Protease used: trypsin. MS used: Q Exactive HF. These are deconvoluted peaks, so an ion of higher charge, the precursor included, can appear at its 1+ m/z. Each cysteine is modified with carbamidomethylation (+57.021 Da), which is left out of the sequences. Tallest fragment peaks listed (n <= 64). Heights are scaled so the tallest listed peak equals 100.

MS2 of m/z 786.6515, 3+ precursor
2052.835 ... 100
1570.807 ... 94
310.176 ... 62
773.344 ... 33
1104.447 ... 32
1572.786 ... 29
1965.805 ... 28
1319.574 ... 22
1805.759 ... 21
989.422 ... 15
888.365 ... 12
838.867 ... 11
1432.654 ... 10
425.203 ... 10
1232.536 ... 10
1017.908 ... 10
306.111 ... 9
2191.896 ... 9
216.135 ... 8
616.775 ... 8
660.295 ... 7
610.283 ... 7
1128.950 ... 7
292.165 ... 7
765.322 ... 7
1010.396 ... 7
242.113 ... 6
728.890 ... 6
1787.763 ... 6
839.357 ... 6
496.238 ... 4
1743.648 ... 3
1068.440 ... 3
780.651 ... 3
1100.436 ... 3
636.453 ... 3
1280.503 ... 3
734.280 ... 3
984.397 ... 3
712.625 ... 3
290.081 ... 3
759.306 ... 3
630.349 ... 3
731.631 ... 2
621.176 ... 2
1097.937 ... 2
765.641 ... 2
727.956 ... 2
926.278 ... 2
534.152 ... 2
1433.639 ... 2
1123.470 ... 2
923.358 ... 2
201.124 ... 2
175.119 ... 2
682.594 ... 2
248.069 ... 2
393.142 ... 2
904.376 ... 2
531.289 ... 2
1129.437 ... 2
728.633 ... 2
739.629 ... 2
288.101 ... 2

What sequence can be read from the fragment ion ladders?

The precursor at m/z 786.6515 with charge 3+ has a neutral mass of 2356.933 Da.

From the C-terminus, the y series, with water plus one proton (19.018) as its origin:
y2 310.176: +291.158 = perhaps K + Y (order unknown)
y3 425.203: +115.027 = D
y4 496.238: +71.035 = A
y5 610.283: +114.045 = N
y6 773.344: +163.061 = Y
y7 888.365: +115.021 = D
y8 989.422: +101.057 = T
y9 1104.447: +115.025 = D
y10 1232.536: +128.089 = K
y11 1319.574: +87.038 = S
y12 1432.654: +113.080 = L/I
y? 1805.759: +373.105 = an unread stretch
y? 1965.805: +160.046 = C(+57.02)
y? 2052.835: +87.030 = S
Interval from the last y ion to the full peptide (MH+): 305.10 = an unread stretch

Series: b; read from: N-terminus; start: a proton (1.007):
b? 306.111: +305.104 = an unread stretch
b? 393.142: +87.031 = S
b? 926.278: +533.136 = an unread stretch

Together the steps give <gap 305.104>SC<gap 373.105>LSKDTDYNAD<gap 291.158>, with each open stretch written as its mass. Each L may be isoleucine.

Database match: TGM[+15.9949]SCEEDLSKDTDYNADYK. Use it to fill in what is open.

305.104 Da is TGM[+15.9949], whose residues add up to 305.105.
373.105 Da is EED, whose residues add up to 373.112.
291.158 Da is YK, whose residues add up to 291.158.
The peptide's calculated mass is 2356.931 Da.

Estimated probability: 99%
Assignments:
y2 310.176
y3 425.203
y4 496.238
y5 610.283
y6 773.344
y7 888.365
y8 989.422
y9 1104.447
y10 1232.536
y10 2+ 616.775
y11 1319.574
y11 2+ 660.295
y12 1432.654
y14 2+ 838.867
y15 1805.759
y16 1965.805
y17 2052.835
y18 2+ 1100.436
y19 2+ 1128.950
b3 306.111
b4 393.142
b8 926.278
y2-H2O 292.165
y15-H2O 1787.763
y17-H2O 2+ 1017.908
y18-CH4SO 2+ 1068.440
b3-CH4SO 242.113
b3-H2O 288.101
precursor-CH4SO 3+ 765.322
precursor-H2O 3+ 780.651
LS internal 201.124
SK internal 216.135
SC internal 248.069
CE internal 290.081
CEED internal 534.152